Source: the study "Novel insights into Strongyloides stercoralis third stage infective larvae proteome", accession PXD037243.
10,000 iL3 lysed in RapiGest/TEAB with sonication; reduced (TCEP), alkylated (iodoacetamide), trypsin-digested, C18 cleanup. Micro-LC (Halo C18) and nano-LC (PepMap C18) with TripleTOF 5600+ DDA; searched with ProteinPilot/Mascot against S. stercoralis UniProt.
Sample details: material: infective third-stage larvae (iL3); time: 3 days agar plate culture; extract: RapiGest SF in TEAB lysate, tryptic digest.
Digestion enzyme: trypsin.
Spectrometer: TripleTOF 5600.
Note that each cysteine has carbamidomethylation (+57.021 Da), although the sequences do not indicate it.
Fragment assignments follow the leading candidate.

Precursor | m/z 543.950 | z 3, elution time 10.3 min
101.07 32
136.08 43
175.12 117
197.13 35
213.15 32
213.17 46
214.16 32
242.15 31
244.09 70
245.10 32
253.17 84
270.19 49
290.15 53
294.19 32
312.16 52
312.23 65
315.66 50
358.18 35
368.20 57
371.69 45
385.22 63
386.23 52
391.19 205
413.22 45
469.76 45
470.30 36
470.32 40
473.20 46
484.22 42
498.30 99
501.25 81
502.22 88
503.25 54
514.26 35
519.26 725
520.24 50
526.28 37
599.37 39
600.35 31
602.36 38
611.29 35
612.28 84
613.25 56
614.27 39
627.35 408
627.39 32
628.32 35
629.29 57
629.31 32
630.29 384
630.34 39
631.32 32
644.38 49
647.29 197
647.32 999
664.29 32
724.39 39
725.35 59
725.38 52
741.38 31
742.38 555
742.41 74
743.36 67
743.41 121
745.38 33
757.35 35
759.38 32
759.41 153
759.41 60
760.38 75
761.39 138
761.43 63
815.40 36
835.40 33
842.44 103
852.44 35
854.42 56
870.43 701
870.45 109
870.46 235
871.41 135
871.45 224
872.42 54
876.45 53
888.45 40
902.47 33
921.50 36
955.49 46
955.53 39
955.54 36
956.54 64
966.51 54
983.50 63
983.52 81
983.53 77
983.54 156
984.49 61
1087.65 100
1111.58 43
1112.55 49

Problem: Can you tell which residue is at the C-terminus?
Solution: R, that is, arginine.

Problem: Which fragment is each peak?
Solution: Q immonium (101.07), y1 (175.12), internal-QL (242.15), internal-DQ (244.09), b2-NH3 (253.17), b2 (270.19), y2 (290.15), b3-NH3 (368.20), b6++ (371.69), b3 (385.22), y3 (391.19), internal-QQTD (473.20), b4 (498.30), y4-H2O (501.25), y4-NH3 (502.22), internal-RDLE (514.26), y4 (519.26), b5 (627.35), y5-H2O (629.29), y5-NH3 (630.29), y5 (647.32), b6-NH3 (725.35), b6 (742.38), y6-NH3 (743.36), y6 (760.38), a7 (842.44), b7-H2O (852.44), b7 (870.43), y7-H2O (870.45), y7 (888.45), b8-NH3 (966.51), b8 (983.52), b9 (1111.58)

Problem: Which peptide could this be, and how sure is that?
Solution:
1. IRDLEDQLQQTDR - 99%

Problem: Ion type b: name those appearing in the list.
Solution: b2, b3, b4, b5, b6, b7, b8 and b9.

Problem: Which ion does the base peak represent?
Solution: m/z 647.32 = y5; the last 5 residues (QQTDR), charge 1+.

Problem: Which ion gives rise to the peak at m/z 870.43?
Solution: m/z 870.43 is identified as b7, representing the first 7 residues (IRDLEDQ), charge 1+.

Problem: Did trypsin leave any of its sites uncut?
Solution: Missed cleavages: 1; C-terminal to R2.